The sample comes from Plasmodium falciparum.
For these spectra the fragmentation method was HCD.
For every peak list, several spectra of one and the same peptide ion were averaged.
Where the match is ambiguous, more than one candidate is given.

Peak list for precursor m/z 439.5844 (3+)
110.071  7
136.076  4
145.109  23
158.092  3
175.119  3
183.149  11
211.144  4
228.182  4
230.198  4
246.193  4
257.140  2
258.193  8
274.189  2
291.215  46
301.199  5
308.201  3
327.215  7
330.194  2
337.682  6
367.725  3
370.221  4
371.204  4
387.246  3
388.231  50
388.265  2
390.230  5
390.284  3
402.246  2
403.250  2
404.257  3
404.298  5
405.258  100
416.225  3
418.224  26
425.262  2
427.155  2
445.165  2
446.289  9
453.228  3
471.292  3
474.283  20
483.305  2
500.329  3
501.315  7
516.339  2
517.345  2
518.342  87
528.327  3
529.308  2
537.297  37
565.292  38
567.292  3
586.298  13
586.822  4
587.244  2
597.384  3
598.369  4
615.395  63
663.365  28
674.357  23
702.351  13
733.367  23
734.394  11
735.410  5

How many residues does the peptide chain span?
It contains 8 residues.

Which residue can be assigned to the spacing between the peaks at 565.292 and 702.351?
The match is histidine (H): gap 137.059, residue mass 137.059.

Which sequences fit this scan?
[iTRAQ4plex]-IC[Carbamidomethyl]FHPLNK[iTRAQ4plex]
Match confidence: confident, 99%

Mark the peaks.
405.258	y2
518.342	y3
615.395	y4
388.231	y2-NH3
291.215	y1
565.292	b3
537.297	a3
418.224	b2
145.109	intact tag
674.357	a4
702.351	b4
183.149	internal-PL-CO
258.193	b1
110.071	H immonium
501.315	y3-NH3
390.230	a2
230.198	a1
211.144	internal-PL
598.369	y4-NH3
387.246	y2-H2O
500.329	y3-H2O
308.201	y4^2
597.384	y4-H2O
445.165	internal-C[Carbamidomethyl]FH
274.189	y1-NH3

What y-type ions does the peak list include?
y1, y2, y3 and y4.

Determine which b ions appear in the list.
b1, b2, b3 and b4.

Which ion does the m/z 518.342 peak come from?
m/z 518.342 corresponds to y3, i.e. the last 3 residues (LNK), charge 1+.